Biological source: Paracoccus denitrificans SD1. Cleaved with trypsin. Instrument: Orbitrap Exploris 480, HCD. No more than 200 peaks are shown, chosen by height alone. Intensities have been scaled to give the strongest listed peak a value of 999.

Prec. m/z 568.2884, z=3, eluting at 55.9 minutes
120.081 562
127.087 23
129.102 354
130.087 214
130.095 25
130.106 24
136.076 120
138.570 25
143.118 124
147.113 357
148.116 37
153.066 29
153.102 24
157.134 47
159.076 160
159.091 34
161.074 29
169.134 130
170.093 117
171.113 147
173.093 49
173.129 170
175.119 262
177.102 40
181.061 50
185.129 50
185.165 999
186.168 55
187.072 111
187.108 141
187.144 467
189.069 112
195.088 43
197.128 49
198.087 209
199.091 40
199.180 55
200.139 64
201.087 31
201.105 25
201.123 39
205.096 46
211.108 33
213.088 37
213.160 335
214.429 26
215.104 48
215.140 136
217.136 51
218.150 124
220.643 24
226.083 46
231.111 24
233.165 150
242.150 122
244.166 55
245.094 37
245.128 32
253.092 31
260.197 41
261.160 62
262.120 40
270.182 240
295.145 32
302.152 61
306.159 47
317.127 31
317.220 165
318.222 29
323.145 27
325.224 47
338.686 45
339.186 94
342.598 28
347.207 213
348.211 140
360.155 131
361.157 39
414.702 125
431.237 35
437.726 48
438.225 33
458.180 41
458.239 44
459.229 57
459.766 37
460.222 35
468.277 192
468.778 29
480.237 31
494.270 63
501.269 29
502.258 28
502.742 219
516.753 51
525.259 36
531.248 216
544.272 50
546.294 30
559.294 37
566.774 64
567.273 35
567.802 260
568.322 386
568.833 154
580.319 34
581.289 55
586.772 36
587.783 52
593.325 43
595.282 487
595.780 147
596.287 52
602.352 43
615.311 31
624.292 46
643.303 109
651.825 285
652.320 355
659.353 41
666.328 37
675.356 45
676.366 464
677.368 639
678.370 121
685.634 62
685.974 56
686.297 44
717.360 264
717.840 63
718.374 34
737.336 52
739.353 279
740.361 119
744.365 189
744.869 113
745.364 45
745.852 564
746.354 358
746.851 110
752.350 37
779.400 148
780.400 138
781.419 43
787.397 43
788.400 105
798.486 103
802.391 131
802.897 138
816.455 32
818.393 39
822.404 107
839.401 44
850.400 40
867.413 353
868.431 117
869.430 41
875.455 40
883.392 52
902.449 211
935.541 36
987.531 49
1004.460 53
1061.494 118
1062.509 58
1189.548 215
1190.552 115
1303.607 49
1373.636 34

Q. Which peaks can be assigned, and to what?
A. y1 +R = 175.119, y2 +M = 306.159, y4 +FQ = 581.289, y5 +A = 652.320, y6 +S = 739.353, y7 +Q = 867.413, y8 +H = 1004.460, y8(2+) = 502.742, y9 +G = 1061.494, y9(2+) = 531.248, y11 +GA = 1189.548, y11(2+) = 595.282, y12(2+) +I = 651.825, y14(2+) +GM = 745.852, y15(2+) +L = 802.391, b2 +VL = 213.160, b3 +G = 270.182, y7-NH3 = 850.400, y11-NH3(2+) = 586.772, y12-NH3(2+) = 643.303, y14-NH3(2+) = 737.336, a2 = 185.165, LG-CO internal = 143.118, SA internal = 159.076, GM-CO internal = 161.074, LG internal = 171.113, GM internal = 189.069, GH internal = 195.088, IGA internal = 242.150, LGM internal = 302.152, GHQ internal = 323.145, F immonium = 120.081, a2+i = 186.168, y11(2+)+i = 595.780, y11(2+)+2i = 596.287, y6+i = 740.361, y14(2+)+i = 746.354, y14(2+)+2i = 746.851, y15(2+)+i = 802.897, y11+i = 1190.552

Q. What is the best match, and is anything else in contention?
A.
* VLGMIGAGHQSAFQMR [0.99]

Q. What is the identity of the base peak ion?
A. Peak m/z 185.165 -> a2: the first 2 residues (VL), charge 1+, minus CO.

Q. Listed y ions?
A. y1, y2, y4, y5, y6, y7, y8, y9, y11, y12, y14 and y15.

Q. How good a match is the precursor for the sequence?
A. Theoretical m/z = 568.2887, thus error = -0.6 ppm.